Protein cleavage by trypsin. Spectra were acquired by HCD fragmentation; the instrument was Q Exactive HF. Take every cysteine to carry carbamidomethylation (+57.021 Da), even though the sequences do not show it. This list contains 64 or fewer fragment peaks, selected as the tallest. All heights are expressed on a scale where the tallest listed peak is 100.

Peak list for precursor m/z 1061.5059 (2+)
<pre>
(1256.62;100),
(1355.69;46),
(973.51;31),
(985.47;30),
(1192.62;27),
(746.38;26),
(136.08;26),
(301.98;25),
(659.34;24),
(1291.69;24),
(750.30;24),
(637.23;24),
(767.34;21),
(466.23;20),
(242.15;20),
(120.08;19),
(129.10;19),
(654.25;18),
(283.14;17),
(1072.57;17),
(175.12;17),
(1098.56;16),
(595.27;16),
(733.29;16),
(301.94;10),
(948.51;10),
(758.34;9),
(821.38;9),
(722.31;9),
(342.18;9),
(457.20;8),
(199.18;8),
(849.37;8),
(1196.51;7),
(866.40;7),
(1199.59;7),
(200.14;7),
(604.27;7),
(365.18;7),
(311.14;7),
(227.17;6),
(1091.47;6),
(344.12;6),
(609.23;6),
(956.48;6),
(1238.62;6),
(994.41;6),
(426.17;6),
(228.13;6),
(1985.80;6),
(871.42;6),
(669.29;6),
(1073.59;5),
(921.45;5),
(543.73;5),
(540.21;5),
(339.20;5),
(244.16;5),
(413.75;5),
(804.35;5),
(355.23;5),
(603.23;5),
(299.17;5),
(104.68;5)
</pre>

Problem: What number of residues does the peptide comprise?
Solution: A total of 18 residues.

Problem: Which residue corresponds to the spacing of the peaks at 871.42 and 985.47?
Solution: gap=114.05; residue=asparagine (N); residue mass=114.04

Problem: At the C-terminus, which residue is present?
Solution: Lysine (K)

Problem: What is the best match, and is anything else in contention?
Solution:
* YFDNNLVGTINLYETM(ox)AK 90%

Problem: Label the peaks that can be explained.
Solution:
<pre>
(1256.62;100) [y11],
(1355.69;46) [y12],
(973.51;31) [unknown],
(985.47;30) [y8],
(1192.62;27) [y11-CH4SO],
(746.38;26) [unknown],
(136.08;26) [Y immonium],
(301.98;25) [unknown],
(659.34;24) [unknown],
(1291.69;24) [y12-CH4SO],
(750.30;24) [b6-NH3],
(637.23;24) [b5-NH3],
(767.34;21) [b6],
(466.23;20) [y4],
(242.15;20) [unknown],
(120.08;19) [F immonium],
(129.10;19) [y1-H2O],
(654.25;18) [b5],
(283.14;17) [a2],
(1072.57;17) [unknown],
(175.12;17) [unknown],
(1098.56;16) [y9],
(595.27;16) [y5],
(733.29;16) [unknown],
(301.94;10) [unknown],
(948.51;10) [unknown],
(758.34;9) [y6],
(821.38;9) [unknown],
(722.31;9) [unknown],
(342.18;9) [int. NNL],
(457.20;8) [int. DNNL],
(199.18;8) [unknown],
(849.37;8) [b7-NH3],
(1196.51;7) [unknown],
(866.40;7) [b7],
(1199.59;7) [y10],
(200.14;7) [y2-H2O],
(604.27;7) [unknown],
(365.18;7) [y3],
(311.14;7) [b2],
(227.17;6) [unknown],
(1091.47;6) [unknown],
(344.12;6) [int. DNN],
(609.23;6) [unknown],
(956.48;6) [unknown],
(1238.62;6) [y11-H2O],
(994.41;6) [unknown],
(426.17;6) [b3],
(228.13;6) [int. NL],
(1985.80;6) [unknown],
(871.42;6) [y7],
(669.29;6) [unknown],
(1073.59;5) [unknown],
(921.45;5) [unknown],
(543.73;5) [unknown],
(540.21;5) [b4],
(339.20;5) [unknown],
(244.16;5) [unknown],
(413.75;5) [unknown],
(804.35;5) [unknown],
(355.23;5) [unknown],
(603.23;5) [unknown],
(299.17;5) [unknown],
(104.68;5) [unknown]
</pre>

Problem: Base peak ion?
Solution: The peak at m/z 1256.62 belongs to y11, i.e. the last 11 residues (GTINLYETMAK), charge 1+.

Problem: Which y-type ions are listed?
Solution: y3, y4, y5, y6, y7, y8, y9, y10, y11 and y12.

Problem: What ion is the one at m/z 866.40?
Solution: At m/z 866.40: b7, corresponding to the first 7 residues (YFDNNLV), charge 1+.

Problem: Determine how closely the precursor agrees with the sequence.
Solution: We calculate m/z 1061.5117, so the error is -5.5 ppm.